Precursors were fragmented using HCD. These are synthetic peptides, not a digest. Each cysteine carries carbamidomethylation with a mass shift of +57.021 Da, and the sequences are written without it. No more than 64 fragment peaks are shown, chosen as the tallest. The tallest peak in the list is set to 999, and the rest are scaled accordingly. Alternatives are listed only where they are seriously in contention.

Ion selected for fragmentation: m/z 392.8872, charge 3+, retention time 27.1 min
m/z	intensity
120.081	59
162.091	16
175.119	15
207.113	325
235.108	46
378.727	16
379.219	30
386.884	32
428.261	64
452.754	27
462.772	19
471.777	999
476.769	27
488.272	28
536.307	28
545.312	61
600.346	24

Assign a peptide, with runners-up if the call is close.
{"SFSVRPNLTR": "99%"}

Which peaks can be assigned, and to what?
- 120.081: imm(F)
- 175.119: y1
- 207.113: a2
- 235.108: b2
- 378.727: y6++
- 386.884: precursor-H2O+++
- 428.261: y7++
- 462.772: y8-H2O++
- 471.777: y8++
- 536.307: y9-H2O++
- 545.312: y9++
- 600.346: y5

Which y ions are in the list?
y1, y5, y6, y7, y8 and y9.

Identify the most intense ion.
Ion y8++ is the peak at m/z 471.777: the last 8 residues (SVRPNLTR), charge 2+.

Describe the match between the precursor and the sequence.
With a calculated m/z of 392.8876, the error comes to -1.1 ppm.

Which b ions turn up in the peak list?
b2.